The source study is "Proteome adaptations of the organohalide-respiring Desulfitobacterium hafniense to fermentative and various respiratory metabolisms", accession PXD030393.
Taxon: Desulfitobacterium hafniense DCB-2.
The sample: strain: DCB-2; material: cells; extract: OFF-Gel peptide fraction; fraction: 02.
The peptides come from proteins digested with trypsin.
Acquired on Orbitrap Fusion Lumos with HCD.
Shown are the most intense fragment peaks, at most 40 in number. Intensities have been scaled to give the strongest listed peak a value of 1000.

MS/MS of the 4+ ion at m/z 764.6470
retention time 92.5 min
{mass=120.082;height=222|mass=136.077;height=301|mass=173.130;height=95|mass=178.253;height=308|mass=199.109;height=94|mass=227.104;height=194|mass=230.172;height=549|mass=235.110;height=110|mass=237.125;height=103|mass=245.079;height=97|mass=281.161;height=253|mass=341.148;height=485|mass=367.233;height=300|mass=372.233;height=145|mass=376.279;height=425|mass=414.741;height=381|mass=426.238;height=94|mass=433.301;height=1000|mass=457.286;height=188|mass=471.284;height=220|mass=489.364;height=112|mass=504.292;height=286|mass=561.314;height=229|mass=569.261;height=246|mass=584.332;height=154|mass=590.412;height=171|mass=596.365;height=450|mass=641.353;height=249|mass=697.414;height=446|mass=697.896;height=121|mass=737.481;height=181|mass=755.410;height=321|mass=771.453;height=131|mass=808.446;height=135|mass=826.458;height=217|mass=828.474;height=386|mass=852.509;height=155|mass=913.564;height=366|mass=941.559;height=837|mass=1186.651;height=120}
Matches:
* [TMT6plex]-HHGPIGIPENIDFEDESLETYGK[TMT6plex] 99%
Molecular formula: C131[13C]8H209N31[15N]2O44
Monoisotopic mass: 3054.5340 Da
Mass error: +8.1 ppm
Share of listed intensity explained: 84%
Source protein: 4Fe-4S ferredoxin-type domain-containing protein (Dhaf_2860, B8FXG4)
Species: Desulfitobacterium hafniense
Order not shown by the fragments: P4-I5, P8-E9, F13-L18
Fragment ions: 376.279 y1 | 433.301 y2 | 596.365 y3 | 697.414 y4 | 826.458 y5 | 367.233 b1 | 504.292 b2 | 561.314 b3 | 281.161 b3++ | 771.453 b5 | 828.474 b6 | 414.741 b6++ | 941.559 b7 | 471.284 b7++ | 584.332 b9++ | 641.353 b10++ | 697.896 b11++ | 755.410 b12++ | 808.446 y5-H2O | 913.564 a7 | 199.109 int PE-CO | 227.104 int PE | 245.079 int ED | 341.148 int PEN | 569.261 int PENID | 120.082 imm F | 136.077 imm Y | 230.172 cleaved tag